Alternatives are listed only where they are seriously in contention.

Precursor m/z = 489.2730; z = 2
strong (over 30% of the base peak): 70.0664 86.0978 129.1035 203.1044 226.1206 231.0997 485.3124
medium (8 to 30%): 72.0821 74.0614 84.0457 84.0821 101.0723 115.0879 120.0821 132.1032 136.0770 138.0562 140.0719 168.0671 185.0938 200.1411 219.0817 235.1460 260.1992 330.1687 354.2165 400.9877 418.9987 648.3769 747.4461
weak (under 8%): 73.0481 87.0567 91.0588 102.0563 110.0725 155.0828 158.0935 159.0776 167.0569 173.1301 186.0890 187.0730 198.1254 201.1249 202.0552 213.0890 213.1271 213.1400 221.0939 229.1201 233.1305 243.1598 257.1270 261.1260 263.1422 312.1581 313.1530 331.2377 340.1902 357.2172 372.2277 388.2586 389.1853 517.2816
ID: TEVYPGAKL
Est. probability: 0.99
Modifications: none | Elemental formula: C45H72N10O14 | Calculated monoisotopic mass: 976.5229 Da | Error: +8.7 ppm | Matched intensity: 71% | Observed mass: 976.531 Da | Order taken from the database: T1-E2
Identified fragments:
ion	m/z
Imm-P	70.0664
Imm-V	72.0821
a1	74.0614
Imm-E-H2O	84.0457
Imm-K-NH3	84.0821
Imm-L/I	86.0978
Imm-E	102.0563
y1	132.1032
Imm-Y	136.0770
internal-PG	155.0828
internal-AK	200.1411
internal-EV-CO	201.1249
a2	203.1044
b2-H2O	213.0890
internal-PGA	226.1206
internal-EV	229.1201
b2	231.0997
internal-YP-CO	233.1305
internal-VY-CO	235.1460
y5^2	243.1598
y2	260.1992
internal-YP	261.1260
internal-VY	263.1422
b3-H2O	312.1581
b3	330.1687
y3	331.2377
internal-PGAK	354.2165
y4	388.2586
internal-YPGA	389.1853
y5	485.3124
y6	648.3769
y7	747.4461

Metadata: Sample origin: Homo sapiens. Sample details: strain: HAP1; material: cultured cells; extract: HLA class I immunopeptides (W6/32 immunoprecipitation). The analysis was done without digesting the sample with a protease. These are HCD spectra acquired on Q Exactive HF.